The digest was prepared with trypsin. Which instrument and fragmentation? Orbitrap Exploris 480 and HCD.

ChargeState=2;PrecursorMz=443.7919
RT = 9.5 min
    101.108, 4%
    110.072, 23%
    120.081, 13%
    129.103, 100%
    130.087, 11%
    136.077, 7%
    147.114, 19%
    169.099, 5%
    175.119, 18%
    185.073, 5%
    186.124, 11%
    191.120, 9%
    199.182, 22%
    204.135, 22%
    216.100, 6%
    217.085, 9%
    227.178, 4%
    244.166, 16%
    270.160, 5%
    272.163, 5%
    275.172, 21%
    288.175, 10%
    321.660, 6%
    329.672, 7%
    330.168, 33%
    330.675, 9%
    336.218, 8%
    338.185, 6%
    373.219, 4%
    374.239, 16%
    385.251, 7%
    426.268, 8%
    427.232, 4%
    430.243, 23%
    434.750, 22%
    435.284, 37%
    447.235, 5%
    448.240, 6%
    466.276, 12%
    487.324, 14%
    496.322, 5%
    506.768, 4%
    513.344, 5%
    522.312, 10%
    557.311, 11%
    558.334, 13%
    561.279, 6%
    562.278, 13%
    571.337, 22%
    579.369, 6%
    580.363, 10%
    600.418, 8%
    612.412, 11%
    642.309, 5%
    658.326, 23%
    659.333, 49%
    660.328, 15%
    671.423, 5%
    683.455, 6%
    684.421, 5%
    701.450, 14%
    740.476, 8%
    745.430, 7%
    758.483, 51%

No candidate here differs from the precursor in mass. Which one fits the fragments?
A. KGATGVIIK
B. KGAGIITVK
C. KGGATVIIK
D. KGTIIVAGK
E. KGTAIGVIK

Answer: D, KGTIIVAGK. b and y ions matched to peaks: 5 for A, 5 for B, 5 for C, 14 for D and 6 for E.

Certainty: 0.99
Peaks accounted for: 101.11 a1+, 129.10 y1-H2O+, 130.09 y1-NH3+, 147.11 y1+, 169.10 b2-NH3+, 186.12 b2+, 204.14 y2+, 244.17 y5++, 272.16 int. GTI, 275.17 y3+, 374.24 y4+, 435.28 parent-NH3++, 487.32 y5+, 496.32 b5-NH3+, 513.34 b5+, 600.42 y6+, 612.41 b6+, 683.46 b7+, 684.42 y7-NH3+, 701.45 y7+, 740.48 b8+, 758.48 y8+